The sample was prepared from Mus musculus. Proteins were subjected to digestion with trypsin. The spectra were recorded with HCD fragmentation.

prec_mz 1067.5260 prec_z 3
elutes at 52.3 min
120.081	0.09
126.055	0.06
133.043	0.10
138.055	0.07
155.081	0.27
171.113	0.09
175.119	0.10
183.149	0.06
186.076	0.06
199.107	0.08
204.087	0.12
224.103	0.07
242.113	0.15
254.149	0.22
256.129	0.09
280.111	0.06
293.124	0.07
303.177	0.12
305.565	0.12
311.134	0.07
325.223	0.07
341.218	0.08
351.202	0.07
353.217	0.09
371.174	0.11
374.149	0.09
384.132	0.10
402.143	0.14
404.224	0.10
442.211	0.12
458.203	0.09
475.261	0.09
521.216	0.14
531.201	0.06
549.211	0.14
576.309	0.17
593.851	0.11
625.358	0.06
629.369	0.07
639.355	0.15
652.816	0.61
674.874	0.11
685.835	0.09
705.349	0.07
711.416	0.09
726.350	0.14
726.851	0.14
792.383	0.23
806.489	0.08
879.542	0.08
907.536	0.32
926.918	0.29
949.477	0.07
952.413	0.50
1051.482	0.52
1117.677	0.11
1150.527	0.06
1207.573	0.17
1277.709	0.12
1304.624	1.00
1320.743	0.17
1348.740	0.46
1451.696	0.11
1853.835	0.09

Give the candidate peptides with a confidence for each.
1. TPGLSVRPVPLC(+57.02)APGSC(+57.02)FPGVVC(+57.02)SETATGAR | high, 99%

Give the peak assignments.
175.119 is y1+; 303.177 is y3+; 404.224 is y4+; 475.261 is y5+; 576.309 is y6+; 705.349 is y7+; 792.383 is y8+; 952.413 is y9+; 1051.482 is y10+; 1207.573 is y12+; 1304.624 is y13+; 652.816 is y13++; 1451.696 is y14+; 726.350 is y14++; 926.918 is y18++; 199.107 is b2+; 256.129 is b3+; 711.416 is b7+; 907.536 is b9+; 1117.677 is b11+; 1277.709 is b12+; 639.355 is b12++; 1348.740 is b13+; 674.874 is b13++; 351.202 is b4-H2O+; 171.113 is a2+; 879.542 is a9+; 1320.743 is a13+; 155.081 is int. PG; 224.103 is int. PGS-H2O; 242.113 is int. PGS; 254.149 is int. PGV; 353.217 is int. PGVV; 371.174 is int. PLC(+57.02); 402.143 is int. PGSC(+57.02); 442.211 is int. PLC(+57.02)A; 549.211 is int. PGSC(+57.02)F; 120.081 is imm F; 133.043 is imm C(cam); 726.851 is y14++ isotope

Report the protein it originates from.
Cartilage oligomeric matrix protein (Comp, Q9R0G6), residues 78 to 108 (not unique: other genes encoding it, 1).

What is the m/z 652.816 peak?
m/z 652.816 represents y13++, namely the last 13 residues (PGVVCSETATGAR), charge 2+.

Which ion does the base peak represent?
It is y13+ at m/z 1304.624: the last 13 residues (PGVVCSETATGAR), charge 1+.